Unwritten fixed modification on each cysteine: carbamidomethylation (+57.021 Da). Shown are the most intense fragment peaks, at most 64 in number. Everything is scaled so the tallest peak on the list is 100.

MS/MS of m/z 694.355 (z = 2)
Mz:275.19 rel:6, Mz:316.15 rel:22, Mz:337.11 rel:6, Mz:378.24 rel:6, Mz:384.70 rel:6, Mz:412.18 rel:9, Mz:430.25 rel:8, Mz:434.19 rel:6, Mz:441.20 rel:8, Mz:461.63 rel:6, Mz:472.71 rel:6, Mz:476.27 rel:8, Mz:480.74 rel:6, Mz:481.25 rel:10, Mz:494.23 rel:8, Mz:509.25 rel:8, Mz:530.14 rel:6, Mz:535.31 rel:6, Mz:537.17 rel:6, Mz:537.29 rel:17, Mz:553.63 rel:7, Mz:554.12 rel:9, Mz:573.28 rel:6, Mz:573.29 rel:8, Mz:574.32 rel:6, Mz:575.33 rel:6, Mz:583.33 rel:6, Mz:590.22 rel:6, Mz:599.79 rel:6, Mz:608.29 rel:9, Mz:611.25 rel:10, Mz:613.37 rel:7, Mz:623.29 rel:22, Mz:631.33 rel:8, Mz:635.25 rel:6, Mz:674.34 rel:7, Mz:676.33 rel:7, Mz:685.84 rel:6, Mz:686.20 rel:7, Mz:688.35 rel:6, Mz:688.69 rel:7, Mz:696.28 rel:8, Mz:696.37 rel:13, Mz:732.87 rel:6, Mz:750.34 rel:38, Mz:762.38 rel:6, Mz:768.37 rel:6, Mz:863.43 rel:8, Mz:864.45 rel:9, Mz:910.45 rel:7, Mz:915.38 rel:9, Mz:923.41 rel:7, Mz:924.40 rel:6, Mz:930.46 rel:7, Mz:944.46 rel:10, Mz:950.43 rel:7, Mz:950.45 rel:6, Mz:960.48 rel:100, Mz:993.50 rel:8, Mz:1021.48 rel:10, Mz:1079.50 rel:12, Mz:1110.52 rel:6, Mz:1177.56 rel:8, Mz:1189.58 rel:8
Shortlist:
  PLVGAVDQGTSSTR - possible, 60%
Measured neutral mass: 1386.695 Da
Assigned peaks:
y6 608.29
precursor-NH3(2+) 685.84
y9 950.45
y10 1021.48
y12 1177.56

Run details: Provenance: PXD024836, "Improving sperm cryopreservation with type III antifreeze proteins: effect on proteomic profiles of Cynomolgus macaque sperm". Digestion of the proteins employed trypsin. MS/MS acquired on timsTOF Pro.